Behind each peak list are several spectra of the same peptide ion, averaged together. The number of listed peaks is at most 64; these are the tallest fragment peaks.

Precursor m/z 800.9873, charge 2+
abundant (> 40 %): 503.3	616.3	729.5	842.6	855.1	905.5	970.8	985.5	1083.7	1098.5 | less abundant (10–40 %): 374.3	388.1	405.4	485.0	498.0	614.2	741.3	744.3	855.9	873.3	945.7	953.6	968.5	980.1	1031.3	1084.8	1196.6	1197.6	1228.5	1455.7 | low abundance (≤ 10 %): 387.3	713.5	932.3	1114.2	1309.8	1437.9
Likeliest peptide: QYLLLQLILENIK
Est. probability: 0.99
Monoisotopic mass: 1599.9600 Da | From protein: Mediator of RNA polymerase II transcription subunit 1 (med1, Q09696) | Organism: Schizosaccharomyces pombe | Residues the ladder does not order: Q1-Y2, N11-K13
Assigned peaks: [(374.3, "y3"), (387.3, "b3-H2O"), (388.1, "b3-NH3"), (405.4, "b3"), (503.3, "y4"), (616.3, "y5"), (729.5, "y6"), (741.3, "b6-H2O"), (842.6, "y7"), (953.6, "y8-NH3"), (968.5, "b8-NH3"), (970.8, "y8"), (985.5, "b8"), (1083.7, "y9"), (1084.8, "y9 isotope"), (1098.5, "b9"), (1196.6, "y10"), (1197.6, "y10 isotope"), (1309.8, "y11"), (1437.9, "b12-NH3")]

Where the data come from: The sample was prepared from Schizosaccharomyces pombe. Fragmentation = CID. The fragment scans are low resolution (about ±0.5 m/z).